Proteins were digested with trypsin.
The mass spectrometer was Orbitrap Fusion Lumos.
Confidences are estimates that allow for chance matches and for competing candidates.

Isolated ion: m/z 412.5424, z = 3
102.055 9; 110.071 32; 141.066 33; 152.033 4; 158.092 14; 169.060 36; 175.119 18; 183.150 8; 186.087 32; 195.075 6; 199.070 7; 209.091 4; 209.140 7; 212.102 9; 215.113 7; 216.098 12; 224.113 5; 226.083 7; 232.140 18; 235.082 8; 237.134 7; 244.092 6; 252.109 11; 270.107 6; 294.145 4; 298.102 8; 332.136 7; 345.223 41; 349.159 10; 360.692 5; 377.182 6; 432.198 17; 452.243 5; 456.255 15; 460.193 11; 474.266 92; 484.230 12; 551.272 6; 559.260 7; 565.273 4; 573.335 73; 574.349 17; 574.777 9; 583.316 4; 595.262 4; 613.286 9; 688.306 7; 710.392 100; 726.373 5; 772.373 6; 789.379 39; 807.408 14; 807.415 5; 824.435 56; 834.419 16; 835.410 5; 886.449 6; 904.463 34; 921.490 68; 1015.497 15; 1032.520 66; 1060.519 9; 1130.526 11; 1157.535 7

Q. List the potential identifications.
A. ANEPNHVELGR, 99%

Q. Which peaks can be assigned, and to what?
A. 710.39 y6, 474.27 y4, 573.34 y5, 921.49 y8, 1032.52 y9-H2O, 824.44 y7, 345.22 y3, 169.06 b2-NH3, 904.46 y8-NH3, 110.07 imm(H), 186.09 b2, 232.14 y2, 175.12 y1, 456.26 y4-H2O, 807.41 y7-NH3, 158.09 a2, 216.10 int(NE-CO), 252.11 int(NH), 349.16 int(PNH), 102.06 imm(E), 212.10 int(PN), 298.10 b3-NH3, 215.11 y2-NH3, 226.08 int(NE-H2O), 237.13 int(HV), 209.14 int(HV-CO), 244.09 int(NE), 452.24 y8-H2O^2, 224.11 int(NH-CO)

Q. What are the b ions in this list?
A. b2.

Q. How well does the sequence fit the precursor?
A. The theoretical m/z is 412.5424, which gives an error of -0.1 ppm.

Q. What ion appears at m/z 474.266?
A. For m/z 474.266, the assignment is y4: the last 4 residues (ELGR), charge 1+.

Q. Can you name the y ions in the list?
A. y1, y2, y3, y4, y5, y6, y7 and y8.